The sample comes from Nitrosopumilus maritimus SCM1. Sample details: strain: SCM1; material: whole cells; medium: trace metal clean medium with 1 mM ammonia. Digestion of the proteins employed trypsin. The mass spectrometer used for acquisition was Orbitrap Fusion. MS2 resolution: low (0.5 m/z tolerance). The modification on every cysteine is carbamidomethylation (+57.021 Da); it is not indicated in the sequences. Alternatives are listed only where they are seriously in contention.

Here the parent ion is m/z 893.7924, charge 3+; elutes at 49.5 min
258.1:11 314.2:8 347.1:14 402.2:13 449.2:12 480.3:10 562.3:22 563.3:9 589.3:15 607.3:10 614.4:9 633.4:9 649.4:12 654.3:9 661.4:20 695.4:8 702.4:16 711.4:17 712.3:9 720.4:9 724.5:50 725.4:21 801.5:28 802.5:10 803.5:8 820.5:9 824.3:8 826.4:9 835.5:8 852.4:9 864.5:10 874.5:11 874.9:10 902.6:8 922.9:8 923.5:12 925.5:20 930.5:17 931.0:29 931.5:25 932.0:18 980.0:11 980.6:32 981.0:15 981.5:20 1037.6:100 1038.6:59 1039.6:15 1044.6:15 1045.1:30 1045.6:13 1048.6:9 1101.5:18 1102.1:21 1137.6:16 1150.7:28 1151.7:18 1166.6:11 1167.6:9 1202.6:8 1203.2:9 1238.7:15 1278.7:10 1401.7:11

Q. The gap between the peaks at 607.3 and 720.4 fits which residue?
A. A residue mass of 113.1, that of leucine or isoleucine (L/I), matches the observed gap of 113.1.

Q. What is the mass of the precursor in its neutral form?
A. In daltons, 2678.355, from (m/z − 1.00728) × 3.

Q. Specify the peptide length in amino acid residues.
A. 26 residues.

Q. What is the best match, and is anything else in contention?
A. GTPGFFIVGPDGQQQIGGAQPFSVFK
Est. probability: 0.99
Next best: none close

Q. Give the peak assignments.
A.
| m/z | ion |
|---|---|
| 480.3 | y4 |
| 314.2 | y5^2 |
| 724.5 | y6 |
| 852.4 | y7 |
| 923.5 | y8 |
| 980.6 | y9 |
| 1037.6 | y10 |
| 1150.7 | y11 |
| 1278.7 | y12 |
| 902.6 | y17^2 |
| 931.0 | y18^2 |
| 607.3 | b6 |
| 720.4 | b7 |
| 1401.7 | b14 |
| 835.5 | y7-NH3 |
| 589.3 | b6-H2O |
| 702.4 | b7-H2O |
| 801.5 | b8-H2O |
| 725.4 | y6 isotope |
| 802.5 | b8-H2O isotope |
| 1038.6 | y10 isotope |
| 1151.7 | y11 isotope |

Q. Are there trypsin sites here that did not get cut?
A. No.

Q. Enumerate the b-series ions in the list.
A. b6, b7 and b14.

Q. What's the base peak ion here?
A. Peak at m/z 1037.6, assigned y10: the last 10 residues (GGAQPFSVFK), charge 1+.

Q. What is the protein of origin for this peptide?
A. DSBA oxidoreductase (Nmar_0639, A9A3A6), residues 188 to 213.